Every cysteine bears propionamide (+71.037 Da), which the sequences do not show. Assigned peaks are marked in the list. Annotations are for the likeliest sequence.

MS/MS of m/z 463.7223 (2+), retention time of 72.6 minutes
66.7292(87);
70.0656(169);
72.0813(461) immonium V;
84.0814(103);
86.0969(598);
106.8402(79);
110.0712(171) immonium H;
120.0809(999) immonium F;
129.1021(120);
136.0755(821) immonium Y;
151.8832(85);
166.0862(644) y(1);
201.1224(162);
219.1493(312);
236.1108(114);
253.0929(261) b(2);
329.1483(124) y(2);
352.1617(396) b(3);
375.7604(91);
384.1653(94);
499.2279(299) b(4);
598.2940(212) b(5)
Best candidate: DHVFVYF
Estimated probability: 0.98
Other candidates: -
Elemental formula: C47H59N9O11
Calculated monoisotopic mass: 925.4334 Da
Error: -3.6 ppm
Explained intensity: 69%
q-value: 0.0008
Source protein: Legumain (LGMN, Q95M12)
Location: 139-145
Protein's organism: Bos taurus
Specificity: one end was not made by the enzyme

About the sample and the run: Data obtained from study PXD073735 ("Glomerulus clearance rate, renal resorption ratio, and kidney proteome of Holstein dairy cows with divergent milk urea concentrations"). The biological source of the sample is Bos taurus. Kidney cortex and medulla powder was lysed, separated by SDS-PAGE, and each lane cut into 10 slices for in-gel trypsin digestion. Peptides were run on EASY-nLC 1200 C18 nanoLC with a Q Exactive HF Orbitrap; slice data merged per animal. Sample details: strain: German Holstein; material: kidney cortex and medulla; medium: total mixed ration, 15% crude protein. Proteins were digested with trypsin. The instrument used was Q Exactive HF.